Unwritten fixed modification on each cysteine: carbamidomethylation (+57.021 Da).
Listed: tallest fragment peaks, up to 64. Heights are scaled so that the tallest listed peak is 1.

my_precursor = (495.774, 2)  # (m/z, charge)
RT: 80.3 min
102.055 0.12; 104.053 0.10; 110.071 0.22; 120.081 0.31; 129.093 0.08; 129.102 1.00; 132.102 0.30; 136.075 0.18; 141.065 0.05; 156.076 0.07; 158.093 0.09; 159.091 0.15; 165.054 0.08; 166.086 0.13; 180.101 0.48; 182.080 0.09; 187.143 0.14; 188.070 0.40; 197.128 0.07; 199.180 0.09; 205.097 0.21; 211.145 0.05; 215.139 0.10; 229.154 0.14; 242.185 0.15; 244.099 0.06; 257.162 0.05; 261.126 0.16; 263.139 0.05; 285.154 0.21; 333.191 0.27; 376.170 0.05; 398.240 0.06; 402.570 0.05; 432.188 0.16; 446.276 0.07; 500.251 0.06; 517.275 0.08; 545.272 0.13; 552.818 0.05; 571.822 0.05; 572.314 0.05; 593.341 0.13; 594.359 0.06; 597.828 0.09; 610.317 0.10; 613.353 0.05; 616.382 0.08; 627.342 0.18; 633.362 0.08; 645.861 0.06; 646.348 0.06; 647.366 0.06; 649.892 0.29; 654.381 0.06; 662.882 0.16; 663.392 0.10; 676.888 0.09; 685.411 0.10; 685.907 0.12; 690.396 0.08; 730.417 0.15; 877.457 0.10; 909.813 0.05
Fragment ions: 205.097 (y1) | 333.191 (y2) | 446.276 (y3) | 616.382 (y5) | 730.417 (y6) | 877.457 (y7) | 261.126 (b2) | 432.188 (b4) | 545.272 (b5) | 197.128 (b2-CH4SO) | 594.359 (b6-CH4SO) | 517.275 (a5) | 104.053 (imm M) | 159.091 (imm W)
Peptide call: IM[Oxidation]NGIIKW
How sure: confident, 99%
Modifications: oxidation on M2; Matched intensity: 21%; Cleavages seen: 7 of 7; Measured neutral mass: 989.533 Da

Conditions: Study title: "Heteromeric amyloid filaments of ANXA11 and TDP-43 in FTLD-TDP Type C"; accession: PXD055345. The sample was prepared from Homo sapiens. The protease here was chymotrypsin. Measured on Q Exactive Plus (HCD).